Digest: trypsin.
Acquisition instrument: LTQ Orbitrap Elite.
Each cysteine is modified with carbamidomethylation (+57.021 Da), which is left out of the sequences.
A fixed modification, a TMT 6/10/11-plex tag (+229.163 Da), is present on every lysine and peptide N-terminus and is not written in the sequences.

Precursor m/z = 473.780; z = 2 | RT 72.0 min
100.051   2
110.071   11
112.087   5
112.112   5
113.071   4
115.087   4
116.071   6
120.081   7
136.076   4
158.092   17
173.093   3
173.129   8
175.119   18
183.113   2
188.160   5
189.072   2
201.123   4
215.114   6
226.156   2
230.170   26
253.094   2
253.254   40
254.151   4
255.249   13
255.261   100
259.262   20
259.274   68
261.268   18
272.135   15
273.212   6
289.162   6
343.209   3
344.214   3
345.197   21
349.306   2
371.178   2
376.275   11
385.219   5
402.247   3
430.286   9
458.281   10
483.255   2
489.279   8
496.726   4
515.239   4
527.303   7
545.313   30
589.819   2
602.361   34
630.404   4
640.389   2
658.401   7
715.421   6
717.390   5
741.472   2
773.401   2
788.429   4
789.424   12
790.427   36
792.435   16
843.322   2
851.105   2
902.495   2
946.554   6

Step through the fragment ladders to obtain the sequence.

Precursor m/z = 473.780, charge = 2+, neutral mass = 945.545 Da.

The y ladder begins at 19.018 (water plus a proton) and is read from the C-terminus:
y1 175.119: +156.101 = R
y? 289.162: +114.043 = a gap consistent with N, or G + G
y? 402.247: +113.085 = L/I
y? 489.279: +87.032 = S
y? 602.361: +113.082 = L/I
Step from the last y ion to MH+: 344.19 = D with the terminal +229.16

b ions in order from the N-terminus, measured from a proton (1.007):
b1 345.197: +344.190 = D with the terminal +229.16
b2 458.281: +113.084 = L/I
b3 545.313: +87.032 = S
b4 658.401: +113.088 = L/I
b5 715.421: +57.020 = G
Last b -> MH+ - H2O (whole peptide): 213.12 = a gap that may be G + R, or N + V (this step gives no order)

Across the two ladders, b 715.421 to the complement of y 175.119: 57.02 = G

The peptide DISLGGR is the match, with a theoretical mass of 945.545 Da. Telling L from I takes more than these masses.

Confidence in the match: 99%
Assignments: [(602.361, "y6"), (545.313, "b3"), (230.170, "intact tag"), (345.197, "b1"), (175.119, "y1"), (158.092, "y1-17"), (272.135, "y3-17"), (458.281, "b2"), (430.286, "a2"), (489.279, "y5"), (527.303, "b3-18"), (658.401, "b4"), (215.114, "y2-17"), (715.421, "b5"), (946.554, "prec"), (289.162, "y3"), (385.219, "y4-17"), (112.087, "Imm-R-17"), (630.404, "a4"), (402.247, "y4"), (640.389, "b4-18")]